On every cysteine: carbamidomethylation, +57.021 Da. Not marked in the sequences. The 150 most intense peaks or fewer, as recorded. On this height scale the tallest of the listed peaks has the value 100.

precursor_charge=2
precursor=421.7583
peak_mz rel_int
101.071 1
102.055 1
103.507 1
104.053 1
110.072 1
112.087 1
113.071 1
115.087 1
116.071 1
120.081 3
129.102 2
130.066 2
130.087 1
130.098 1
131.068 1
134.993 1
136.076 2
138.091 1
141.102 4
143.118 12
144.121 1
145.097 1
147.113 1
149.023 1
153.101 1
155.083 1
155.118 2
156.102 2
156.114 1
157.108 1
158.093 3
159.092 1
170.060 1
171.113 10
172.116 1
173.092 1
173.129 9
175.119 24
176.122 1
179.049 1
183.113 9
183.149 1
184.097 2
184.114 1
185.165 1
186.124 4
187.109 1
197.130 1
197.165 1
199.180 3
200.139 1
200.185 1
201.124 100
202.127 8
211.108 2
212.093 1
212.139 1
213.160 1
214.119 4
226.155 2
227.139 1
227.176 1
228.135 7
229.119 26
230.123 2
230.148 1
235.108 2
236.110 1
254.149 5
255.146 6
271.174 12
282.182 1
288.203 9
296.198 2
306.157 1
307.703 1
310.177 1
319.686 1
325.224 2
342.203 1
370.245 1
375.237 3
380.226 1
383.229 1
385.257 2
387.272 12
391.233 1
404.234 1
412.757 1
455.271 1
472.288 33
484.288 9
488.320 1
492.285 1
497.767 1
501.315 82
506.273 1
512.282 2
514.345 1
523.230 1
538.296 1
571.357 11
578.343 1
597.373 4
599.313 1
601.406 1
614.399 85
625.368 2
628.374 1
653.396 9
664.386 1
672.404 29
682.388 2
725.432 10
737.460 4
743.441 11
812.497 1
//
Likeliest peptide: DLINVIR (fairly confident); else DLLNVIR (doubtful)
These differ only by I and L, which have the same mass.
Modified residues: none | Source protein: Alternative oxidase, mitochondrial (AOX, Q26710) | Protein positions: 257-263 | Observed mass: 841.502 Da | Stretches of unproven order: D1-L2
Fragment assignments (top candidate): 112.087 [imm(R-NH3)]; 157.108 [y1-H2O]; 158.093 [y1-NH3]; 175.119 [y1]; 176.122 [y1 iso1]; 185.165 [int(VI-CO)]; 186.124 [int(NV-CO)]; 199.180 [int(LI-CO)]; 200.139 [int(IN-CO)]; 200.185 [int(LI-CO) iso1]; 201.124 [a2]; 202.127 [a2 iso1]; 211.108 [b2-H2O]; 213.160 [int(VI)]; 214.119 [int(NV)]; 227.176 [int(LI)]; 228.135 [int(IN)]; 229.119 [b2]; 230.123 [b2 iso1]; 271.174 [y2-NH3]; 288.203 [y2]; 307.703 [y5^2]; 342.203 [b3]; 370.245 [y3-NH3]; 387.272 [y3]; 412.757 [parent-H2O^2]; 484.288 [y4-NH3]; 501.315 [y4]; 597.373 [y5-NH3]; 614.399 [y5]

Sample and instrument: The sample under study is from Trypanosoma brucei. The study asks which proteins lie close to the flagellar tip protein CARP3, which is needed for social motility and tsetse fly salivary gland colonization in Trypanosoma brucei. BioID streptavidin enrichment; short SDS-PAGE single band, reduction, alkylation, in-gel trypsin digest; nanoLC C18 108 min gradient on Q Exactive, positive mode, top-12 data-dependent HCD. The sample: material: cells; time: bloodstream form. Protease used: trypsin. Instrument used: Q Exactive. Note that fragments of known charge are reported as if singly charged.